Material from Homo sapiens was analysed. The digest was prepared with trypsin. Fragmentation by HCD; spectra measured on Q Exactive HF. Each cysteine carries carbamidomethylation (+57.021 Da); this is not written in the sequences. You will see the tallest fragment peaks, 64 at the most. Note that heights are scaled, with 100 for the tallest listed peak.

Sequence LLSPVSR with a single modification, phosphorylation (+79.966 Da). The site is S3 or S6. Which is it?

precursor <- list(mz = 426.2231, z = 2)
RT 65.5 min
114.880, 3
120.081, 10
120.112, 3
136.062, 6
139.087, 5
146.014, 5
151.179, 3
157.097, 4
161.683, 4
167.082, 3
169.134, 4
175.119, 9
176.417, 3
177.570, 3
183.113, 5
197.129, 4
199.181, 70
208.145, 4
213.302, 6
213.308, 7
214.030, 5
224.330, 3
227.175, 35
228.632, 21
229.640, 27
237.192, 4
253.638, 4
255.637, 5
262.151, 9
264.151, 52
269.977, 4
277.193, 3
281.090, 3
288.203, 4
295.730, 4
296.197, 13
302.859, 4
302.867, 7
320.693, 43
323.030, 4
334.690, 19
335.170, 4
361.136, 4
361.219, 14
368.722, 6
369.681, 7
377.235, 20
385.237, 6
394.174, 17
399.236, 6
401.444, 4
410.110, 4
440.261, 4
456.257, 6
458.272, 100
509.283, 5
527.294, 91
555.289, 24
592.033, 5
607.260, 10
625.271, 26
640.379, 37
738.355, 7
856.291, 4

Putting the modification on S3 matches y4++ at 229.640, b3 at 394.174 and y4 at 458.272; putting it on S6 does not. S3 bears the modification, and the peptide is LLS(+79.97)PVSR.

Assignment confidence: high, 99%
Interpreted peaks:
* 169.134 = int. PV-CO
* 175.119 = y1
* 197.129 = int. PV
* 199.181 = a2
* 227.175 = b2
* 229.640 = y4++
* 262.151 = y2
* 264.151 = y5-H3PO4++
* 281.090 = int. LS(+79.97)
* 296.197 = b3-H3PO4
* 320.693 = y6-H3PO4++
* 361.219 = y3
* 369.681 = y6++
* 377.235 = parent-H3PO4++
* 394.174 = b3
* 440.261 = y4-H2O
* 458.272 = y4
* 527.294 = y5-H3PO4
* 607.260 = y5-H2O
* 625.271 = y5
* 640.379 = y6-H3PO4
* 738.355 = y6